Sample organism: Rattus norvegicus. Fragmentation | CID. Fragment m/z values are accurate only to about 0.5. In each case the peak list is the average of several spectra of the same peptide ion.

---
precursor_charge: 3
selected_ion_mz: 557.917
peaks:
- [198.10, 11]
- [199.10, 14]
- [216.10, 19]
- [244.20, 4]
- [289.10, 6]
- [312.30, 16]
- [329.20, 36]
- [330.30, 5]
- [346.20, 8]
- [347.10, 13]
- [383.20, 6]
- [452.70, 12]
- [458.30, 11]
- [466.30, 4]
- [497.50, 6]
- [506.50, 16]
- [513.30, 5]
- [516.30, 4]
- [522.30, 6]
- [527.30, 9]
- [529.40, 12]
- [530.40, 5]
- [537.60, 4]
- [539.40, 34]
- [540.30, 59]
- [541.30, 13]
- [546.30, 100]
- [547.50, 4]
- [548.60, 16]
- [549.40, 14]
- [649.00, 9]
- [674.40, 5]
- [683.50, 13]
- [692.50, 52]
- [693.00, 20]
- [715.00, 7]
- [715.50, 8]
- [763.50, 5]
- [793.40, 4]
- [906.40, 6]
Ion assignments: 216.10: y2-H2O | 289.10: b2 | 347.10: y6++ | 458.30: y4 | 506.50: y9++ | 539.40: b9++ | 649.00: y11++ | 674.40: y6-H2O | 683.50: y12-H2O++ | 692.50: y6 or y12++ | 763.50: b13++ | 793.40: y7 | 906.40: y8-H2O
Potential peptides:
#1 C[+57.0215]QSWVSMTPHSHSK (confidence 99%)
Mods: carbamidomethylation on C1
Chemical formula: C70H106N22O22S2
Backbone bonds with an ion: 8 of 13
Taxon: Rattus norvegicus